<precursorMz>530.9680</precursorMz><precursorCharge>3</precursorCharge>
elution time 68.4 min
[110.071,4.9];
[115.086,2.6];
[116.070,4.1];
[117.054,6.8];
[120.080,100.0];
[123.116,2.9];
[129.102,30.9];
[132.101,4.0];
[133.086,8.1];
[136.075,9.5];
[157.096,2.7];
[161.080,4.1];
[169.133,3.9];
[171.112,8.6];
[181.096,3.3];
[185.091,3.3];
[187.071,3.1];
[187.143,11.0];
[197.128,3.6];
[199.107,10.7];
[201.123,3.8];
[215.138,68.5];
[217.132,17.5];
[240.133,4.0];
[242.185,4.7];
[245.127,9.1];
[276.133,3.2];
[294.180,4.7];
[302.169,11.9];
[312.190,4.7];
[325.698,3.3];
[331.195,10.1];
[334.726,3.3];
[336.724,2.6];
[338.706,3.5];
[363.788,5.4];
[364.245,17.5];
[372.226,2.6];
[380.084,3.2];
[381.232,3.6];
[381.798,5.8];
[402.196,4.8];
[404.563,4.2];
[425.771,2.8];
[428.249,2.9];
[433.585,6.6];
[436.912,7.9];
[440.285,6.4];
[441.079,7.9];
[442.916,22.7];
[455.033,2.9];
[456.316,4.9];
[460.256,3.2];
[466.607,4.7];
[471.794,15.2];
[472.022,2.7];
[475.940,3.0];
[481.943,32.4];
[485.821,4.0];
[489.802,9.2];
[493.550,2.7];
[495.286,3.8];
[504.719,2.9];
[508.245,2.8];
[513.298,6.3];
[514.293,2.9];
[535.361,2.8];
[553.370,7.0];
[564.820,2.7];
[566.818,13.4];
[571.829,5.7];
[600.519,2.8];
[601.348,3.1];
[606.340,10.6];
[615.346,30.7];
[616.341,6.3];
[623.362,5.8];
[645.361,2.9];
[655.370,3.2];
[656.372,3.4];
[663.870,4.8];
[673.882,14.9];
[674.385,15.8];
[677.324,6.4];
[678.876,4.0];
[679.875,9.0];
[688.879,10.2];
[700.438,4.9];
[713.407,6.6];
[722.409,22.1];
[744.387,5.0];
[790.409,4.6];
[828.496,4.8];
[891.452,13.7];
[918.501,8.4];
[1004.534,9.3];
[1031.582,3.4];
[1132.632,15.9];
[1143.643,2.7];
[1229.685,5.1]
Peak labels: 120.08 Imm-F, 157.10 SP-CO internal, 171.11 PT-CO internal, 181.10 PT-H2O internal, 185.09 SP internal, 187.07 GE internal, 197.13 y2-H2O+, 199.11 PT internal, 215.14 y2+, 217.13 a2+, 242.19 IK internal, 245.13 b2+, 276.13 FQ internal, 294.18 b5++, 302.17 y3+, 312.19 PTI internal, 402.20 KGES internal, 440.29 PTIK internal, 456.32 TIKI internal, 481.94 y13+++, 553.37 PTIKI internal, 566.82 y10++, 571.83 b10-H2O++, 623.36 y11++, 645.36 b11++, 673.88 y12++, 674.39 y12++ M+1, 679.88 b12-H2O++, 688.88 b12++, 700.44 b6+, 713.41 y13-H2O++, 722.41 y13++, 744.39 y7+, 891.45 y8+, 1004.53 y9+, 1132.63 y10+, 1143.64 b10-NH3+
Top hit: FPTIKIFQKGESPV
Estimated probability: 0.99
Elemental formula: C76H119N17O20 | Mass error: +0.3 ppm | Bond coverage: 9 of 13 | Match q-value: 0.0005 | Protein: Protein disulfide-isomerase A6 (PDIA6, Q15084) | Organism: Homo sapiens | Residues whose order the peaks leave open: Q8-E11, P13-V14

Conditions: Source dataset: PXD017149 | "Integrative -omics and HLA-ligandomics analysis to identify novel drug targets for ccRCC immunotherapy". The biological source of the sample is Homo sapiens. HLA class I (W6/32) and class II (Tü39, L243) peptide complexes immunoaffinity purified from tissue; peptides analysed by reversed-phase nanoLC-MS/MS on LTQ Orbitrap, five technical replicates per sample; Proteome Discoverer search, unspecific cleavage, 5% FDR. Experimental condition: material: tumor tissue; clinical group: clear cell renal cell carcinoma; extract: HLA class II peptides (Tü39 and L243 immunoprecipitation). A protease was not used on the sample before the peptides were measured. Spectra from LTQ Orbitrap, fragmentation method HCD.